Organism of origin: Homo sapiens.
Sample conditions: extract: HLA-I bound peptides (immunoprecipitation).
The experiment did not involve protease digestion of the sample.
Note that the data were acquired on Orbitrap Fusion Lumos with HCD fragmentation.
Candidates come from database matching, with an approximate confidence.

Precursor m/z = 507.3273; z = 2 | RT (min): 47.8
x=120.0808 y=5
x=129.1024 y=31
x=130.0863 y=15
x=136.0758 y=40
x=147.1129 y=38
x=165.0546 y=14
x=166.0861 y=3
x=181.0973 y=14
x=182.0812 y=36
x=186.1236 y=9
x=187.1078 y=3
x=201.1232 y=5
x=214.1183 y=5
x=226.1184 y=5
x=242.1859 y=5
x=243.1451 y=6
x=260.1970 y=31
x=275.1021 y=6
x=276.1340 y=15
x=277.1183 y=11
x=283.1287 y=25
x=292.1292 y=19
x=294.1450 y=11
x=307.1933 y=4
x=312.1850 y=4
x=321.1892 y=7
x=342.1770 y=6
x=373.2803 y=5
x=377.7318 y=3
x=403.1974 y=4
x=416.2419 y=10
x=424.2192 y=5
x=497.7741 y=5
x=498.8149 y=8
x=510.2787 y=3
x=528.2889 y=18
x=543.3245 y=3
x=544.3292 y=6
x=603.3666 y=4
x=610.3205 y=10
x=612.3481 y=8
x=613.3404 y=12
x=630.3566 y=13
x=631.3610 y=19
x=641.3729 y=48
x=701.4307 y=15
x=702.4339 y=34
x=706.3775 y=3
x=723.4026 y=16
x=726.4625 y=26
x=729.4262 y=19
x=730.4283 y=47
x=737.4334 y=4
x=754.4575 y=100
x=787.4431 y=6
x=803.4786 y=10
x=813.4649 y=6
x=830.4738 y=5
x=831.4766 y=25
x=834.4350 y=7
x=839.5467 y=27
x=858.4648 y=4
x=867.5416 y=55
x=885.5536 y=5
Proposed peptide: RLGNSLLLK, probability 99%
Modifications: none
Elemental formula: C45H84N14O12
Theoretical neutral mass: 1012.6393 Da
Explained intensity: 45%
Bonds covered: 4 of 8
Species: Homo sapiens
Precursor neutral mass: 1012.640 Da
Stretches of unproven order: R1-S5
Matched peaks:
mz,ion
754.46,b7
867.54,b8
641.37,b6
147.11,y1
260.20,y2
129.10,y1-H2O
839.55,a8
726.46,a7
528.29,b5
130.09,y1-NH3
498.81,p-NH3++
321.19,b6++
201.12,internal SL
242.19,y2-H2O
373.28,y3
312.19,b6-H2O++
737.43,b7-NH3
377.73,b7++
510.28,b5-H2O